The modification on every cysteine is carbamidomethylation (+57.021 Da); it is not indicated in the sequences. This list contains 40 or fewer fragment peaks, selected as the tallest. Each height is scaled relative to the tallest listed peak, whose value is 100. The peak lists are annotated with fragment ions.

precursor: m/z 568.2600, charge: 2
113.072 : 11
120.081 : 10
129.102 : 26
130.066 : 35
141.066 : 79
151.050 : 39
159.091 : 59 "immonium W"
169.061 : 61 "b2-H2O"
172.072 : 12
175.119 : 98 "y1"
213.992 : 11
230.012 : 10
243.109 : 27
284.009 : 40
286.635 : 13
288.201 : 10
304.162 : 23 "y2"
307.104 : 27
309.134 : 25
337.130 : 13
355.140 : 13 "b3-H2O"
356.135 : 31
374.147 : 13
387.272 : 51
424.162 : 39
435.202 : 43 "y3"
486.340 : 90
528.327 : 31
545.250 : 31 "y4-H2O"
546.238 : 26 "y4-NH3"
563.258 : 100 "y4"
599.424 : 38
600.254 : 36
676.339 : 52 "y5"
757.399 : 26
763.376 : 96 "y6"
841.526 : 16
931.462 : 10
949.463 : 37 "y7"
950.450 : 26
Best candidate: (+42.01)-GSWSIQMER, probability 0.90
Modifications: acetylation on the N-terminus
Error: -6.5 ppm
Explained intensity: 45%
Cleavages seen: 7 of 8
Protein: Radial spoke head protein 9 homolog (RSPH9, Q9H1X1)
Organism: Homo sapiens
Order not shown by the fragments: G1-S2

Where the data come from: This sample is of Homo sapiens origin. Proteins were subjected to digestion with trypsin. Fragmentation: HCD.